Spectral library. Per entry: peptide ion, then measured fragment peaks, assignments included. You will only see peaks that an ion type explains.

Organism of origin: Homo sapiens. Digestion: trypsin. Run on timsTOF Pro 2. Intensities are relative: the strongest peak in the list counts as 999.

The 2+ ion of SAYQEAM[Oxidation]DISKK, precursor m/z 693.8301
322.142 24 b3
362.236 60 y3
533.266 24 y9(2+)
579.236 41 b5
590.349 85 y5
606.289 29 y10-NH3(2+)
632.255 21 b6-H2O
673.389 49 y6-CH4SO
685.318 54 parent-NH3(2+)
737.394 113 y6
744.422 106 y7-CH4SO
797.312 27 b7
808.428 254 y7
873.464 226 y8-CH4SO
919.446 115 y8-H2O
937.458 249 y8
1001.524 54 y9-CH4SO
1047.507 66 y9-H2O
1048.504 107 y9-NH3
1065.532 235 y9
1228.589 292 y10
1386.649 999 parent
Confidence: 0.99